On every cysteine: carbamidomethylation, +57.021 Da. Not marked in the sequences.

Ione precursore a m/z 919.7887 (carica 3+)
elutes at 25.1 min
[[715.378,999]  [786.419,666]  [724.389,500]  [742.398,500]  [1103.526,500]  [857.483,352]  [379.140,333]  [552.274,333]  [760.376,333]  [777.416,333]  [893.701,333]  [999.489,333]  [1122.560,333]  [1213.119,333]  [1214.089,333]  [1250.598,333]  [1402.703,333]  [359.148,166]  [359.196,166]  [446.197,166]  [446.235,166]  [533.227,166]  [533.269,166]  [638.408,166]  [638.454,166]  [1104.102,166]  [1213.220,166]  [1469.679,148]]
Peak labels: y11^2 552.274 | y7 715.378 | b8-18 742.398 | y8 786.419 | y21^2 999.489 | y14 1402.703
Sequence: GSVQFLGAPGATPGDPTTPGYASVPGAER
Reliability: 0.60
Neutral mass: 2756.344 Da

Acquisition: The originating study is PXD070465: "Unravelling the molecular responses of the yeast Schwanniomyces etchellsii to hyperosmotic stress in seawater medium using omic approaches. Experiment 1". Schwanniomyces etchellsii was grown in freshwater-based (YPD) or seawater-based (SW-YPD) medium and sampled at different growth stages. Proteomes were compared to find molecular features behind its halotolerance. Experimental condition: organism: Schwanniomyces etchellsii; strain: CECT 11406; material: yeast cells. The protease here was trypsin. Instrument of acquisition: TripleTOF 6600+.